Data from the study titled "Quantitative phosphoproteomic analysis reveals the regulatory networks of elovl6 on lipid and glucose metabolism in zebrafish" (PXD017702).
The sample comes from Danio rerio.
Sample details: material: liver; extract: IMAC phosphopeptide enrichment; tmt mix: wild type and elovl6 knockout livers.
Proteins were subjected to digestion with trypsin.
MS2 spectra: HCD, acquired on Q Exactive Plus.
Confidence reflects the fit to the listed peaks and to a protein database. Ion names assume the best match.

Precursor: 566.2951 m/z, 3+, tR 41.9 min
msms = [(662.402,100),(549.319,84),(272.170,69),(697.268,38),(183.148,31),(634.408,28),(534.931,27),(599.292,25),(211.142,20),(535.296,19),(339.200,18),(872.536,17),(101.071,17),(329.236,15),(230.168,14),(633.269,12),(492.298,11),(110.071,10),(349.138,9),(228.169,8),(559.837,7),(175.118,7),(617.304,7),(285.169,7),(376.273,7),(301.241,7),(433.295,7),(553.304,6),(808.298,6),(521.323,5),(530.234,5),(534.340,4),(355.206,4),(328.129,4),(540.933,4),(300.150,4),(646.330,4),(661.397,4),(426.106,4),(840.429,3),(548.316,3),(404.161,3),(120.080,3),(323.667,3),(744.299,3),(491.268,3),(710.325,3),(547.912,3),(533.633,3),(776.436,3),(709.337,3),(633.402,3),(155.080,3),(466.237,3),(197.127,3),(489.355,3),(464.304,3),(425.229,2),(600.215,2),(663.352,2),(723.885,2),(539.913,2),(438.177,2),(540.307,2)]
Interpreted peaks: [(101.071, "imm Q"), (175.118, "y1"), (183.148, "internal IP-CO"), (211.142, "internal IP"), (230.168, "cleaved tag"), (272.170, "y2"), (300.150, "y5-H3PO4^2"), (301.241, "a1"), (329.236, "b1"), (339.200, "internal PLQ"), (349.138, "y5^2"), (355.206, "y3-H3PO4"), (404.161, "y6-H2O^2"), (426.106, "internal PM[+15.9949]T[+79.9663]"), (464.304, "a2"), (492.298, "b2"), (521.323, "a3"), (533.633, "precursor-H3PO4^3"), (549.319, "b3"), (599.292, "y5-H3PO4"), (600.215, "y4"), (633.269, "y5-CH4SO"), (634.408, "a4"), (662.402, "b4"), (697.268, "y5"), (808.298, "y6-NH3"), (840.429, "y7-H3PO4"), (872.536, "b6")]
Peptide: [+229.1629]-VYGIPLQPM[+15.9949]T[+79.9663]PR 99%
Mods: a TMT 6/10/11-plex tag on the N-terminus, oxidation on M9 and phosphorylation on T10
Elemental formula: C71[13C]4H123N17[15N]O22PS
Theoretical neutral mass: 1695.8622 Da
Error: +0.7 ppm
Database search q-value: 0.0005
Protein match: Cyclin-dependent kinase 10 (cdk10, F1QKU6)
Location: 188-199
Species: Danio rerio
Observed mass: 1695.863 Da
Order not fixed by the main ion series: P5-L6, M9-T10